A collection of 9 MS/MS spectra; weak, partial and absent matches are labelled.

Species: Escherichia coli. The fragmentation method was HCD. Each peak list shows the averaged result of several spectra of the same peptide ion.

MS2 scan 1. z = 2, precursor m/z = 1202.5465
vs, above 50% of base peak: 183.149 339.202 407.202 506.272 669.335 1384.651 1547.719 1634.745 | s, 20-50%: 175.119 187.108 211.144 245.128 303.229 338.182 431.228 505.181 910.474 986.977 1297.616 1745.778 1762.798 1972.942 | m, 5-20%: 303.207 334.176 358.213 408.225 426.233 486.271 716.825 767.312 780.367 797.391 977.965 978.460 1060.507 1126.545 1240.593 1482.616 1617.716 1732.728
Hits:
1. SVFPIQSYSGNSELQYVS[Phospho]YR - high
Modified residues: phosphorylation on S18
Calculated mass: 2403.0784 Da
Protein: DNA-directed RNA polymerase subunit beta (rpoB, P0A8V2)
Protein positions: 55-74
Species: Escherichia coli
Peak identities: 175.119 is y1 | 338.182 is y2 | 505.181 is y3 | 767.312 is y5 | 1482.616 is y12 | 1732.728 is y14 | 187.108 is b2 | 334.176 is b3 | 431.228 is b4 | 407.202 is y3-H3PO4 | 506.272 is y4-H3PO4 | 669.335 is y5-H3PO4 | 797.391 is y6-H3PO4 | 910.474 is y7-H3PO4 | 1126.545 is y9-H3PO4 | 1240.593 is y10-H3PO4 | 1297.616 is y11-H3PO4 | 1384.651 is y12-H3PO4 | 1547.719 is y13-H3PO4 | 1634.745 is y14-H3PO4 | 1762.798 is y15-H3PO4 | 1972.942 is y17-H3PO4 | 986.977 is y17-H3PO4²⁺ | 1060.507 is y18-H3PO4²⁺ | 183.149 is internal-PI-CO | 211.144 is internal-PI | 245.128 is internal-FP | 339.202 is internal-PIQ | 358.213 is internal-FPI | 426.233 is internal-PIQS | 486.271 is internal-FPIQ

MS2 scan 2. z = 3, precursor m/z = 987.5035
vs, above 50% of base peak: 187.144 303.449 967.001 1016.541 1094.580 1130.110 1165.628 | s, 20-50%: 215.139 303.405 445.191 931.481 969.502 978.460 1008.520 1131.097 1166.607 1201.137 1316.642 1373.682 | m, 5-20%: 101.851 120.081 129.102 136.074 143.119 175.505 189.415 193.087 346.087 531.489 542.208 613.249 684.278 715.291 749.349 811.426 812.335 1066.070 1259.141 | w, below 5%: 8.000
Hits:
1. TLDDDAAAGVVAQLQAEQGVEKVNYLSR - fairly high
Modified residues: none
Calculated mass: 2959.4887 Da
Protein: Cell division protein FtsX (ftsX, P0AC30)
Protein positions: 118-145
Species: Escherichia coli
Peak identities: 1008.520 is y8 | 931.481 is y16²⁺ | 967.001 is y17²⁺ | 1016.541 is y18²⁺ | 1066.070 is y19²⁺ | 1094.580 is y20²⁺ | 1130.110 is y21²⁺ | 1165.628 is y22²⁺ | 1201.137 is y23²⁺ | 1373.682 is y26²⁺ | 215.139 is b2 | 445.191 is b4 | 542.208 is b5-H2O | 613.249 is b6-H2O | 684.278 is b7-H2O | 812.335 is b9-H2O | 187.144 is a2 | 346.087 is internal-DDD | 136.074 is immonium Y

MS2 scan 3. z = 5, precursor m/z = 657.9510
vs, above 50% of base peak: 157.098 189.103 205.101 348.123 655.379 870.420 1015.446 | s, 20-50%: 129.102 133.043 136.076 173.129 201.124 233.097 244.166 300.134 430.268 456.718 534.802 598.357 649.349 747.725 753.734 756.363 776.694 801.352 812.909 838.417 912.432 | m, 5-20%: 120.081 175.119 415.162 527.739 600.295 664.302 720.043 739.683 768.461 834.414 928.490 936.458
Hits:
1. TVAVHSSADRDLKHVLLADETVC[Carbamidomethyl]IGPAPSVK - fairly high
Modified residues: carbamidomethylation on C23
Calculated mass: 3284.7187 Da
Protein: Biotin carboxylase (accC, P24182)
Protein positions: 28-58
Species: Escherichia coli
Peak identities: 430.268 is y4 | 598.357 is y6 | 655.379 is y7 | 768.461 is y8 | 928.490 is y9 | 201.124 is b2 | 720.043 is b20³⁺ | 753.734 is b21³⁺ | 129.102 is y1-H2O | 173.129 is a2 | 244.166 is a3 | 133.043 is immonium C(cam)

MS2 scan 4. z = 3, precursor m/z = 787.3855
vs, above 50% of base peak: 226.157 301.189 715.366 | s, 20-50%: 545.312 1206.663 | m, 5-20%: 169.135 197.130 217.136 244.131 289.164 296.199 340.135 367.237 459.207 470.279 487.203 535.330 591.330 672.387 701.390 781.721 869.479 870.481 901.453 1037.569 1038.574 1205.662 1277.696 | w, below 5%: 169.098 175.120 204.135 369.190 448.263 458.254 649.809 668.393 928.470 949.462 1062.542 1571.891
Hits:
1. TDWRGYAVLPYATEYRENR - fairly high
Modified residues: none
Calculated mass: 2359.1345 Da
Protein: Outer membrane usher protein FimD (fimD, P30130)
Protein positions: 739-757
Species: Escherichia coli
Peak identities: 175.120 is y1 | 289.164 is y2 | 369.190 is y5²⁺ | 649.809 is y10²⁺ | 901.453 is y15²⁺ | 715.366 is y17³⁺ | 949.462 is b8 | 1062.542 is b9 | 781.721 is precursor-NH3³⁺

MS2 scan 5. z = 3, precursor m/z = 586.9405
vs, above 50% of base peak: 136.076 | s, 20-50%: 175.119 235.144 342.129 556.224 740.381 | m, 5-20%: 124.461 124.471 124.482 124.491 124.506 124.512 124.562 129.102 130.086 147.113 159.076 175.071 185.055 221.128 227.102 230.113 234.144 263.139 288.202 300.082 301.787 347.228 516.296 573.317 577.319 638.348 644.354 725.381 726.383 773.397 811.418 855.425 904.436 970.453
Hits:
1. TQPEDVDYAYTELSK - high
Modified residues: none
Calculated mass: 1757.7996 Da
Protein: Fructose-bisphosphate aldolase class 2 (fbaA, P0AB71)
Protein positions: 198-212
Species: Escherichia coli
Peak identities: 147.113 is y1 | 234.144 is y2 | 347.228 is y3 | 577.319 is y5 | 740.381 is y6 | 811.418 is y7 | 230.113 is b2 | 129.102 is y1-H2O | 130.086 is y1-NH3 | 342.129 is internal-PED | 556.224 is internal-PEDVD | 136.076 is immonium Y

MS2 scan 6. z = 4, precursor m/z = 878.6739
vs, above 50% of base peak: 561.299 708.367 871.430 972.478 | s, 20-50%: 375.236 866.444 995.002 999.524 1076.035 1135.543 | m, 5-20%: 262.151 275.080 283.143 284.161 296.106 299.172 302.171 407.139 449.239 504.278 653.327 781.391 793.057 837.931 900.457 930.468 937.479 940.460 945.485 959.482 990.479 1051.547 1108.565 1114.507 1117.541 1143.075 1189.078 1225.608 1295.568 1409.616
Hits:
1. STIFVQSHVPEHAQLGWALN[Deamidated]C[Carbamidomethyl]YTYFGELSR - high
Modified residues: deamidation on N20 and carbamidomethylation on C21
Calculated mass: 3510.6667 Da
Protein: Tryptophan--tRNA ligase (trpS, P00954)
Protein positions: 77-106
Species: Escherichia coli
Peak identities: 262.151 is y2 | 375.236 is y3 | 504.278 is y4 | 561.299 is y5 | 708.367 is y6 | 871.430 is y7 | 972.478 is y8 | 1135.543 is y9 | 1295.568 is y10 | 302.171 is b3 | 449.239 is b4 | 900.457 is b8 | 999.524 is b9 | 781.391 is b14²⁺ | 837.931 is b15²⁺ | 866.444 is b16²⁺ | 959.482 is b17²⁺ | 995.002 is b18²⁺ | 1051.547 is b19²⁺ | 1189.078 is b21²⁺ | 793.057 is b21³⁺ | 1117.541 is y9-H2O | 284.161 is b3-H2O | 299.172 is internal-QLG

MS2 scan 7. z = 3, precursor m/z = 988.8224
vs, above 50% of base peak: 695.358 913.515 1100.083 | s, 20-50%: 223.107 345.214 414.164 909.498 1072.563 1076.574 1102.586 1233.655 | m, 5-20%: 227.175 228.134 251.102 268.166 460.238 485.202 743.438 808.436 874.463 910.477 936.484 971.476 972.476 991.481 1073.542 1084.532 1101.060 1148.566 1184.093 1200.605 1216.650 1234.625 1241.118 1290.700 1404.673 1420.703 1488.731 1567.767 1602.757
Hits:
1. SYYALAESVKN[Deamidated]IFGYQYTIPTHQGRG - low
Peak identities: 1420.703 is y12 | 1148.566 is y20²⁺ | 1184.093 is y21²⁺ | 251.102 is b2 | 414.164 is b3 | 485.202 is b4 | 991.481 is b17-NH3²⁺ | 223.107 is a2

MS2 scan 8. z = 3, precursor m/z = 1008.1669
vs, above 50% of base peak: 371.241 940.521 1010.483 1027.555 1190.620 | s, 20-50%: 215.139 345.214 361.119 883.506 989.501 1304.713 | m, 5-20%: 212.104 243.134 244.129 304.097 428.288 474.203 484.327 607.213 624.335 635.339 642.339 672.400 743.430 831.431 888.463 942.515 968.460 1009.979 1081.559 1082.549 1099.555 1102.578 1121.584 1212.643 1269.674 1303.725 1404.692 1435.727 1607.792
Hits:
1. TILDQAGAESLLGMGDM[Oxidation]LYSGPNSTLPVR - low
2. TILDQAGAESLLGM[Oxidation]GDMLYSGPNSTLPVR - very low
Protein: DNA translocase FtsK (ftsK, P46889)
Protein positions: 1188-1216
Species: Escherichia coli
Peak identities (top candidate): 371.241 is y3 | 484.327 is y4 | 672.400 is y6 | 883.506 is y8 | 940.521 is y9 | 1027.555 is y10 | 1190.620 is y11 | 1303.725 is y12 | 1404.692 is y27²⁺ | 215.139 is b2 | 642.339 is b6 | 1099.555 is b11 | 1212.643 is b12 | 1269.674 is b13 | 1009.979 is y19-H2O²⁺ | 1010.483 is y19-NH3²⁺ | 624.335 is b6-H2O | 968.460 is b10-H2O | 1081.559 is b11-H2O | 1082.549 is b11-NH3 | 212.104 is internal-PN | 304.097 is internal-MGD | 361.119 is internal-GMGD | 1304.713 is y12 M+1

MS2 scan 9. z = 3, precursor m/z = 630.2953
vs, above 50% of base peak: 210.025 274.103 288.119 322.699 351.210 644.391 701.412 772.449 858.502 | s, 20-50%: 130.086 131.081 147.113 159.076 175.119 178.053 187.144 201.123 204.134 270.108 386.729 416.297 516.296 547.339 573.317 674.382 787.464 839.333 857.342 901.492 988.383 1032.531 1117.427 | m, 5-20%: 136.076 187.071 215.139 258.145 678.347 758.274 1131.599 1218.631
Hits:
1. TGDEMHSVMEAGPMLRK - high
Modified residues: none
Calculated mass: 1887.8641 Da
Protein: Malate synthase G (glcB, P37330)
Protein positions: 457-473
Species: Escherichia coli
Peak identities: 147.113 is y1 | 416.297 is y3 | 547.339 is y4 | 644.391 is y5 | 322.699 is y5²⁺ | 701.412 is y6 | 351.210 is y6²⁺ | 772.449 is y7 | 386.729 is y7²⁺ | 901.492 is y8 | 1032.531 is y9 | 1131.599 is y10 | 1218.631 is y11 | 678.347 is y12²⁺ | 159.076 is b2 | 274.103 is b3 | 758.274 is b7 | 857.342 is b8 | 988.383 is b9 | 1117.427 is b10 | 130.086 is y1-NH3 | 839.333 is b8-H2O | 131.081 is a2